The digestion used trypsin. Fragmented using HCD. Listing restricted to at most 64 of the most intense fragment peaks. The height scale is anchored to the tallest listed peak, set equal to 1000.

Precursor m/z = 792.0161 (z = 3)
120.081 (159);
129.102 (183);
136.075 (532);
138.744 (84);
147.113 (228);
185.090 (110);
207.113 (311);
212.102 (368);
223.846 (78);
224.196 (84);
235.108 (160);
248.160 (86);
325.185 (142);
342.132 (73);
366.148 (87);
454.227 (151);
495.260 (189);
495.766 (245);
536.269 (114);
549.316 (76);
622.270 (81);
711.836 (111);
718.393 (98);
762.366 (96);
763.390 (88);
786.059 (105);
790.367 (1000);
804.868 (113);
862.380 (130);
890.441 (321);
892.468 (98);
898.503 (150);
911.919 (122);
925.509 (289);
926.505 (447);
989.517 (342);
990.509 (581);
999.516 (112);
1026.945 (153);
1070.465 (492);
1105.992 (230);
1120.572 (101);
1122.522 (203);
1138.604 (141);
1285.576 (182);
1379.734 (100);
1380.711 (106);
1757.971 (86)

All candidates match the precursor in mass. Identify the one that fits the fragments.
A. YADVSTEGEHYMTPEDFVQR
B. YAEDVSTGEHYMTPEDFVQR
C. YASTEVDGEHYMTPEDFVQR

Chosen: C (YASTEVDGEHYMTPEDFVQR). b and y ions with a match: 9 for A, 9 for B and 12 for C.

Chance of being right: 99%
Ion assignments:
y4 549.316
y7 890.441
y9 1122.522
y10 1285.576
y11(2+) 711.836
y13(2+) 804.868
y14(2+) 862.380
y15(2+) 911.919
y17(2+) 1026.945
y18(2+) 1070.465
y19(2+) 1105.992
b2 235.108
a2 207.113
internal PED 342.132
imm. F 120.081
imm. Y 136.075